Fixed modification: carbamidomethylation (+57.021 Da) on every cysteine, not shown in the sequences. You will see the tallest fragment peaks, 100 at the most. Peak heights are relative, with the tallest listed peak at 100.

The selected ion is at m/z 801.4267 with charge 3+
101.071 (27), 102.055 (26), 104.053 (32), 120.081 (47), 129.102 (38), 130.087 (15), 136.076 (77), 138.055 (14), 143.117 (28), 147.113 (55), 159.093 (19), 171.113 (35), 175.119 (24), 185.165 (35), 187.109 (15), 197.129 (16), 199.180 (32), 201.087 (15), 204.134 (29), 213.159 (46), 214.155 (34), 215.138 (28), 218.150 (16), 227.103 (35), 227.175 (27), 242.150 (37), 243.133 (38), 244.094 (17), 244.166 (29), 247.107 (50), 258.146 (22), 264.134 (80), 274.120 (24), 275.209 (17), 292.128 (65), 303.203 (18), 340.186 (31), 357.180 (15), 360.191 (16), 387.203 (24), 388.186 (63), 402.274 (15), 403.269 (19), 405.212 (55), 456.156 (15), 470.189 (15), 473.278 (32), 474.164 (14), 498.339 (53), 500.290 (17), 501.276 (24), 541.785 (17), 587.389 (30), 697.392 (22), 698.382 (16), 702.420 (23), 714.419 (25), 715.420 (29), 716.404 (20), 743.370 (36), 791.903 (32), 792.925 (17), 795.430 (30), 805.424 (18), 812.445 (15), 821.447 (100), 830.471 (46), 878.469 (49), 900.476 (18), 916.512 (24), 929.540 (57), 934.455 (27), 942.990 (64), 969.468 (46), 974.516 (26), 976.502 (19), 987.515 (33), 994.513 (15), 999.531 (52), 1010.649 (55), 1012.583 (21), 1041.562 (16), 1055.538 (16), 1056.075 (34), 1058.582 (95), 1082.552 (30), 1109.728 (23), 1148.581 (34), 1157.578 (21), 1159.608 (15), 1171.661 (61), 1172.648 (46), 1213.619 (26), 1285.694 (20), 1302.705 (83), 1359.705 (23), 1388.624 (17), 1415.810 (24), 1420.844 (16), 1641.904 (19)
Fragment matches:
147.11,y1 +K
275.21,y2 +K
403.27,y3 +Q
587.39,y5 +AL
702.42,y6 +D
830.47,y7 +Q
929.54,y8 +V
1058.58,y9 +E
1171.66,y10 +L
1302.71,y11 +M
1415.81,y12 +I
1641.90,y14 +PE
821.45,y14++
878.47,y15++ +N
942.99,y16++ +E
999.53,y17++ +I
1056.08,y18++ +L
292.13,b2 +QY
405.21,b3 +L
129.10,y1-H2O
130.09,y1-NH3
498.34,y4-H2O
1041.56,y9-NH3
1285.69,y11-NH3
812.45,y14-H2O++
274.12,b2-H2O
387.20,b3-H2O
388.19,b3-NH3
500.29,b4-H2O
501.28,b4-NH3
743.37,b6-H2O
969.47,b8-H2O
1082.55,b9-H2O
101.07,a1
264.13,a2
795.43,parent-H2O+++
199.18,int(LI-CO)
214.16,int(LQ-CO)
215.14,int(IE-CO)
227.10,int(PE)
227.18,int(LI)
242.15,int(LQ)
243.13,int(IE)
244.09,int(EN)
340.19,int(PEI)
470.19,int(ENPE)
102.06,imm(E)
104.05,imm(M)
136.08,imm(Y)
Best hit: QYLIENPEIMLEVQDALQKK 0.50; QYLLENPEIMLEVQDALQKK 0.50
I/L variants: identical fragment masses.
Measured neutral mass: 2401.258 Da

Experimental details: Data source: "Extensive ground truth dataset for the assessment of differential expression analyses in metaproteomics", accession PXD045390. Digested with trypsin. Peptides were fragmented with HCD and the spectra were recorded on Orbitrap Exploris 480.